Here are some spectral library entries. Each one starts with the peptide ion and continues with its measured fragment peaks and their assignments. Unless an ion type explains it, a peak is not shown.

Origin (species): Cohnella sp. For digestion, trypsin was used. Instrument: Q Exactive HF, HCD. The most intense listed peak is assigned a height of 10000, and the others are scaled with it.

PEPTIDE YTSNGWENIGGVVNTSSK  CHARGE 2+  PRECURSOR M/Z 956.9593
136.08 1549 [immonium Y]
147.11 997 [y1]
159.09 441 [immonium W]
234.14 803 [y2]
237.12 1059 [a2]
247.11 515 [b2-H2O]
259.10 581 [internal-SNG]
265.12 1295 [b2]
321.18 1379 [y3]
334.14 598 [b3-H2O]
358.15 493 [internal-NGW]
422.22 1351 [y4]
448.18 502 [b4-H2O]
506.18 534 [b5-NH3]
519.24 515 [y5-NH3]
523.22 674 [b5]
536.27 3218 [y5]
635.34 2515 [y6]
681.30 550 [a6]
691.28 640 [b6-H2O]
692.27 489 [b6-NH3]
709.30 515 [b6]
734.40 564 [y7]
791.43 1528 [y8]
830.43 599 [y9-H2O]
838.34 593 [b7]
848.45 10000 [y9]
947.95 909 [precursor-H2O^2]
948.45 1562 [precursor-NH3^2]
961.54 2262 [y10]
1047.45 457 [b9-H2O]
1048.45 798 [b9-NH3]
1065.46 827 [b9]
1075.57 3376 [y11]
1186.60 522 [y12-H2O]
1187.59 527 [y12-NH3]
1204.62 3655 [y12]
1390.69 1213 [y13]
1447.74 1564 [y14]
Probability: 99%